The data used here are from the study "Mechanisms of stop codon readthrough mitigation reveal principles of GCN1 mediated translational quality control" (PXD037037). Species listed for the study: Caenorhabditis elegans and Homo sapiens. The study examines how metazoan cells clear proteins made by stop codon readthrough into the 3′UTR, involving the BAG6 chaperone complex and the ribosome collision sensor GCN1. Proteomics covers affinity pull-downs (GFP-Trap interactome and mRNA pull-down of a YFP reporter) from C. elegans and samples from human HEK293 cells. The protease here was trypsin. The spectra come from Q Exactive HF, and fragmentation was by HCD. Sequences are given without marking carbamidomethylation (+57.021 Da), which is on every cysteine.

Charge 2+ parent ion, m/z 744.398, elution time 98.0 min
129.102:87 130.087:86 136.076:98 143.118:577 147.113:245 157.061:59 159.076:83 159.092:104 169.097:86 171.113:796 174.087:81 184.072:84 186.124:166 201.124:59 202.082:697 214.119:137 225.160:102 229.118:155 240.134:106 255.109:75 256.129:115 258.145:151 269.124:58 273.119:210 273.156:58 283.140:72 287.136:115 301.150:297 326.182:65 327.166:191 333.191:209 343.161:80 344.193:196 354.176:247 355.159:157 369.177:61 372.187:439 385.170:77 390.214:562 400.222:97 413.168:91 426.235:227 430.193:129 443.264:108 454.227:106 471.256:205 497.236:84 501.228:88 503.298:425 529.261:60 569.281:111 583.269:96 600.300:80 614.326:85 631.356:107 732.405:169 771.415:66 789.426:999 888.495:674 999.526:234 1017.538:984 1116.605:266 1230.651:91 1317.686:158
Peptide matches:
1. VASNVEVGTQLGWK	99%
Modified residues: none; Bond coverage: 12 of 13; Source protein: Probable voltage-dependent anion-selective channel (vdac-1, Q21752); Location: 198-211; Species: Caenorhabditis elegans; Residues the ladder does not order: V1-A2
What each peak is:
129.102 → y1-H2O
130.087 → y1-NH3
143.118 → a2
147.113 → y1
159.076 → internal AS
159.092 → immonium W
171.113 → b2
174.087 → internal SN-CO
184.072 → internal SN-H2O
186.124 → internal NV-CO
201.124 → internal VE-CO
202.082 → internal SN
214.119 → internal NV
229.118 → internal VE
240.134 → b3-H2O
255.109 → internal ASN-H2O
258.145 → b3
269.124 → internal GTQ-H2O
273.119 → internal ASN
283.140 → internal SNV-H2O
287.136 → internal GTQ
301.150 → internal SNV
333.191 → y2
343.161 → internal NVE
344.193 → a4
354.176 → b4-H2O
355.159 → b4-NH3
372.187 → b4
390.214 → y3
400.222 → internal GTQL
430.193 → internal SNVE
443.264 → a5
454.227 → b5-NH3
471.256 → b5
503.298 → y4
583.269 → b6-NH3
600.300 → b6
614.326 → y5-NH3
631.356 → y5
732.405 → y6
771.415 → y7-H2O
789.426 → y7
888.495 → y8
999.526 → y9-H2O
1017.538 → y9
1116.605 → y10
1230.651 → y11
1317.686 → y12